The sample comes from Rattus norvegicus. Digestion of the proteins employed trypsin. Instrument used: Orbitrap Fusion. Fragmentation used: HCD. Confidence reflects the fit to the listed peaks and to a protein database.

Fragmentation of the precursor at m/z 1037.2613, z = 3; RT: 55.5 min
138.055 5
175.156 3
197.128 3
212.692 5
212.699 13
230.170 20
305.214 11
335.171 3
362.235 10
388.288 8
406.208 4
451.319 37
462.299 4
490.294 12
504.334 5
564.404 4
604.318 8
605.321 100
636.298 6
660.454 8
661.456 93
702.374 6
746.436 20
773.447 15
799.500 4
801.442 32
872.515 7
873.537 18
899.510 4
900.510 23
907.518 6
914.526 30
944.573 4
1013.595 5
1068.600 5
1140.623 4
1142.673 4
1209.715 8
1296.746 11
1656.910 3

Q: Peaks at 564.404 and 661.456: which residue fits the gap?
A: Spacing 97.052 -> proline (P), residue mass 97.053.

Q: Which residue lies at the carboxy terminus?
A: Lysine, i.e. K.

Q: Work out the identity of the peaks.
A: 451.319 y1 +K[TMTpro], 564.404 y2 +L, 661.456 y3 +P, 873.537 y5 +PD, 944.573 y6 +A, 1142.673 y8 +PT, 1296.746 y10 +PG, 362.235 b1 +[TMTpro]-G, 490.294 b2 +Q, 605.321 b3 +D, 702.374 b4 +P, 801.442 b5 +V, 900.510 b6 +V, 1068.600 b8 +PA, 907.518 b12++, 462.299 a2, 773.447 a5, 872.515 a6, 197.128 int(PV), 746.436 int(PTK[TMTpro]D), 799.500 int(PAPTK[TMTpro]), 914.526 int(PAPTK[TMTpro]D), 305.214 whole tag

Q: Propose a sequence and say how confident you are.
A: [TMTpro]-GQDPVVPAPTK[TMTpro]DPGPTAPDPLK[TMTpro] (0.99)

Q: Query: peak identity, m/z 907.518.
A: m/z 907.518: b12++, the first 12 residues (GQDPVVPAPTKD), charge 2+.

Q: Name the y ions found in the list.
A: y1, y2, y3, y5, y6, y8 and y10.